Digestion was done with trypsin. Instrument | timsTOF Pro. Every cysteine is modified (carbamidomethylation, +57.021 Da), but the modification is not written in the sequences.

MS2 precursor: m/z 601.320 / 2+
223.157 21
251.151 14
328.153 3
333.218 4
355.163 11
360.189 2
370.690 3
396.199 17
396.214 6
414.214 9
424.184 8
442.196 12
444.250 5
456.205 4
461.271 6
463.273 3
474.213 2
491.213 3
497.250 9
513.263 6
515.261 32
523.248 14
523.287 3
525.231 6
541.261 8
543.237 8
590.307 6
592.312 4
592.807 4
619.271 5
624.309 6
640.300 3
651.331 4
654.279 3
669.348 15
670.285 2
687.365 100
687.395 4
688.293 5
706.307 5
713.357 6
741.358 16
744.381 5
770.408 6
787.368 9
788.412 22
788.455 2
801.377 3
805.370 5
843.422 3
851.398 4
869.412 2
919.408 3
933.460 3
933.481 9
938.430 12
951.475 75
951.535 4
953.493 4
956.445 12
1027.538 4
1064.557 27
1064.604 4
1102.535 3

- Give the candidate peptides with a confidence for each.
  HIYTPEQSVK
Chance of being right: 90%

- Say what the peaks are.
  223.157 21 a2
251.151 14 b2
328.153 3 ?
333.218 4 ?
355.163 11 internal-PEQ
360.189 2 ?
370.690 3 ?
396.199 17 b3-H2O
396.214 6 ?
414.214 9 b3
424.184 8 ?
442.196 12 ?
444.250 5 y4-NH3
456.205 4 internal-TPEQ
461.271 6 y4
463.273 3 ?
474.213 2 ?
491.213 3 internal-YTPE
497.250 9 b4-H2O
513.263 6 ?
515.261 32 b4
523.248 14 ?
523.287 3 ?
525.231 6 ?
541.261 8 internal-PEQSV
543.237 8 ?
590.307 6 y5
592.312 4 p-H2O(2+)
592.807 4 ?
619.271 5 ?
624.309 6 ?
640.300 3 ?
651.331 4 ?
654.279 3 ?
669.348 15 y6-H2O
670.285 2 ?
687.365 100 y6
687.395 4 ?
688.293 5 ?
706.307 5 ?
713.357 6 a6
741.358 16 b6
744.381 5 ?
770.408 6 y7-H2O
787.368 9 ?
788.412 22 y7
788.455 2 ?
801.377 3 ?
805.370 5 ?
843.422 3 ?
851.398 4 b7-H2O
869.412 2 b7
919.408 3 ?
933.460 3 y8-H2O
933.481 9 ?
938.430 12 b8-H2O
951.475 75 y8
951.535 4 ?
953.493 4 ?
956.445 12 b8
1027.538 4 ?
1064.557 27 y9
1064.604 4 ?
1102.535 3 ?

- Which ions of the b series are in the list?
  b2, b3, b4, b6, b7 and b8.

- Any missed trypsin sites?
  Count: 0.

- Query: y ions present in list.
  y4, y5, y6, y7, y8 and y9.

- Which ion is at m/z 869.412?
  m/z: 869.412 | Ion: b7 | Description: the first 7 residues (HIYTPEQ), charge 1+